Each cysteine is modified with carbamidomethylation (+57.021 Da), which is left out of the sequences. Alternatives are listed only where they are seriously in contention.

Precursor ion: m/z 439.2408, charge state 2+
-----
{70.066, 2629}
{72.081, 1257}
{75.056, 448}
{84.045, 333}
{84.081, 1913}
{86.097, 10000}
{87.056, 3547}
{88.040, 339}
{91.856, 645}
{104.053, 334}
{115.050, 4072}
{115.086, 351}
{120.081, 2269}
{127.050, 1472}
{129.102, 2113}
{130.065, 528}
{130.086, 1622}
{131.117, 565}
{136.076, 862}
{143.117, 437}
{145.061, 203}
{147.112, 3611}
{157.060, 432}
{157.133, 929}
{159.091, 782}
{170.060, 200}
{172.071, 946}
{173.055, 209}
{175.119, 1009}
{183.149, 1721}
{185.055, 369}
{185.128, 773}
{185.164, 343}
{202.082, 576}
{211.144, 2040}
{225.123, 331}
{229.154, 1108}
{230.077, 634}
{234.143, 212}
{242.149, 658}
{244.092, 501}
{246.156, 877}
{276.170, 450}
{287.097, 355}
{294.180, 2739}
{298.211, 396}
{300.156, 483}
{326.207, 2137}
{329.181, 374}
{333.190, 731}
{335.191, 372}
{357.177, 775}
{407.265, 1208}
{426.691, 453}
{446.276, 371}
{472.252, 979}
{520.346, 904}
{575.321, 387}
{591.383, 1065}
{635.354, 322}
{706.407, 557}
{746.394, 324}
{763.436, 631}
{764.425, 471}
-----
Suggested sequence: GGGDALIFK, probability 0.99
PTMs: none | Formula: C40H64N10O12 | Intensity explained: 61% | Cleavages seen: 7 of 8 | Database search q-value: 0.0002 | Protein: Protein SNQ2 (SNQ2, P32568) | Neutral mass: 876.467 Da | Stretches of unproven order: none
Interpreted peaks:
y1+ 147.112
y2+ 294.180
y3+ 407.265
y4+ 520.346
y5+ 591.383
y6+ 706.407
y7+ 763.436
b2+ 115.050
b3+ 172.071
b4+ 287.097
y1-H2O+ 129.102
y1-NH3+ 130.086
y2-H2O+ 276.170
a2+ 87.056
int(GD-CO) 145.061
int(AL-CO) 157.133
int(GD) 173.055
int(AL) 185.128
int(GGD) 230.077
int(GDA) 244.092
int(ALI) 298.211
int(DAL) 300.156
int(GDAL) 357.177
immonium K-NH3 84.081
immonium L/I 86.097
immonium D 88.040
immonium F 120.081

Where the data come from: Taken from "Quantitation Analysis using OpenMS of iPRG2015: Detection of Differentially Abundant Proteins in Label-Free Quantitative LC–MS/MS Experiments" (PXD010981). The sample under study is from Saccharomyces cerevisiae. Conditions of this sample: strain: S288c (ATCC 204508); material: tryptic digest of whole cells with spiked-in protein digests; spike-in mixture: sample 1. The digest was prepared with trypsin. Acquired on Q Exactive with HCD.